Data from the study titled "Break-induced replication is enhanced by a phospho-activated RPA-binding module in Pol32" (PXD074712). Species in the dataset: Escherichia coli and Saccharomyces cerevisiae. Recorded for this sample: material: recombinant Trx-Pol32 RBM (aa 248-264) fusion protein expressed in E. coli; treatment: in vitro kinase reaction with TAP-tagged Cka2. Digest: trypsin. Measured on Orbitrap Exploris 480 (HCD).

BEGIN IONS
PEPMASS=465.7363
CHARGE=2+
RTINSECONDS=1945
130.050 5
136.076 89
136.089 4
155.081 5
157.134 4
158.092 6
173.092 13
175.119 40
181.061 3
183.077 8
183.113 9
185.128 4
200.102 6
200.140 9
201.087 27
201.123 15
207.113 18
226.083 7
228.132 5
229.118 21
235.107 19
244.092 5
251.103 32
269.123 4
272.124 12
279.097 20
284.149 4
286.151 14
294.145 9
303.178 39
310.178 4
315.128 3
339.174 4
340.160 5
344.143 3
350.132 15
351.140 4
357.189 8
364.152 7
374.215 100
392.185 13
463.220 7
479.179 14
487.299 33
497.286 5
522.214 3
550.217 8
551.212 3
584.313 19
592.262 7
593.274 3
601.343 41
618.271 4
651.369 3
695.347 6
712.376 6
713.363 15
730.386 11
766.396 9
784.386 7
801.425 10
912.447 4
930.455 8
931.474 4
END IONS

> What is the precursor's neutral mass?
Neutral mass: 929.458 Da; formula: (m/z − 1.00728) × 2.

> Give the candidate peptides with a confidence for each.
1. EAENLAQR (near certain)

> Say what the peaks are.
157.134 -> int(LA-CO) | 158.092 -> y(1)-NH3 | 173.092 -> a(2) | 175.119 -> y(1) | 183.077 -> b(2)-H2O | 185.128 -> int(LA) | 200.102 -> int(AQ) | 200.140 -> int(NL-CO) | 201.087 -> b(2) | 226.083 -> int(EN-H2O) | 228.132 -> int(NL) | 244.092 -> int(EN) | 286.151 -> y(2)-NH3 | 303.178 -> y(2) | 315.128 -> int(AEN) | 357.189 -> y(3)-NH3 | 374.215 -> y(3) | 487.299 -> y(4) | 584.313 -> y(5)-NH3 | 601.343 -> y(5) | 712.376 -> y(6)-H2O | 713.363 -> y(6)-NH3 | 730.386 -> y(6) | 801.425 -> y(7)

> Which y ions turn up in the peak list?
y1, y2, y3, y4, y5, y6 and y7.